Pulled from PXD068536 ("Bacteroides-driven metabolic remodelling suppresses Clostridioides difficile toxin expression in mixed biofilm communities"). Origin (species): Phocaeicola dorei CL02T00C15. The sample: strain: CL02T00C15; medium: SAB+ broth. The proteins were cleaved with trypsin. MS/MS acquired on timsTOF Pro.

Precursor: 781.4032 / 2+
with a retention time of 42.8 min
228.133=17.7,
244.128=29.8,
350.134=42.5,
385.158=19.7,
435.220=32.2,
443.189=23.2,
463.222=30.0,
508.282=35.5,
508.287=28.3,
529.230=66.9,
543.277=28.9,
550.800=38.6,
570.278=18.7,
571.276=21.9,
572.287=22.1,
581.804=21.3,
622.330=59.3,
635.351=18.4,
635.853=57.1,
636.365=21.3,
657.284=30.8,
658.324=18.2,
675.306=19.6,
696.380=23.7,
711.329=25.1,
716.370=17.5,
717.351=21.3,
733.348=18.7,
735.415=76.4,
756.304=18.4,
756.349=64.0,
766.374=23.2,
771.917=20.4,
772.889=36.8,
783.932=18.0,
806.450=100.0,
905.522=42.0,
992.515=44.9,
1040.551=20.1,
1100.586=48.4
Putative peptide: NIDDAQVALNGIYR, firm, 99%
Chemical formula: C67H108N20O23; Calculated mass: 1560.7896 Da; Precursor mass error: +1.4 ppm; Bonds covered: 7 of 13; Neutral mass: 1560.792 Da; Order not fixed by the main ion series: N1-I2, D3-A5, G11-R14
Peaks accounted for: {"806.450": "y7", "735.415": "y6", "529.230": "b5", "756.349": "b7", "622.330": "y5", "905.522": "y8", "772.889": "parent-NH3²⁺", "657.284": "b6", "508.287": "y4", "228.133": "b2"}